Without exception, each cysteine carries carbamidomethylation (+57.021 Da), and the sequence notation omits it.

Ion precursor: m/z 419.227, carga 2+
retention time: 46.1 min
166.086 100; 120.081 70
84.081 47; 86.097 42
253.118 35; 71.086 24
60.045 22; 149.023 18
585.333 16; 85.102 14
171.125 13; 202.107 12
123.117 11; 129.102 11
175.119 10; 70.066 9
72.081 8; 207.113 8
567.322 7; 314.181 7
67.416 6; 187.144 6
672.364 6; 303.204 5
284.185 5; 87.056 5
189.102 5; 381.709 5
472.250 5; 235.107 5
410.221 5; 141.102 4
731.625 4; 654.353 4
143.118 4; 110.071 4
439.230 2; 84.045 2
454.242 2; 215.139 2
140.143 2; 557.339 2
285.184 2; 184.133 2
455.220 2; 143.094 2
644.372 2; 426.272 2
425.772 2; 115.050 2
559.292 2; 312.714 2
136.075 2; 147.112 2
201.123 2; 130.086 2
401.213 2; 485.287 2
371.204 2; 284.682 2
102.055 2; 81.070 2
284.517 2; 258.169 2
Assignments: 166.09: y1 +F | 253.12: y2 +S | 314.18: b2 +K[+114.0429]A | 371.20: b3 +G | 472.25: b4 +T | 585.33: b5 +L | 672.36: b6 +S | 235.11: y2-H2O | 454.24: b4-H2O | 455.22: b4-NH3 | 567.32: b5-H2O | 654.35: b6-H2O | 557.34: a5 | 644.37: a6 | 410.22: precursor-H2O++ | 187.14: int TL-CO | 201.12: int LS | 215.14: int TL | 60.05: immonium S | 86.10: immonium L/I | 120.08: immonium F
First choice: K[+114.0429]AGTLSF
Reliability: 0.99
Mods: a diglycine remnant of ubiquitin on K1
Formula: C37H60N10O12
Bonds covered: 5 of 6
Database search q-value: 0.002
Organism: Mus musculus
Cleavage: one end was not made by the enzyme
Residues whose order the peaks leave open: K1-A2

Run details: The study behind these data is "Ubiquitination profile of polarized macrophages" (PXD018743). The sample is from Mus musculus. The study profiles protein ubiquitination in mouse macrophages polarized by different stimuli. Macrophages treated with PBS (control), LPS (pro-inflammatory) or IL-4 (alternative stimulation) were subjected to ubiquitin-remnant (K-ε-GG) peptide enrichment and label-free LC-MS/MS, one run per condition. Sample conditions: material: macrophages; treatment: lipopolysaccharide; extract: K-ε-GG ubiquitin remnant peptide enrichment. Peptides were generated by digestion with trypsin. Acquisition: HCD on Q Exactive.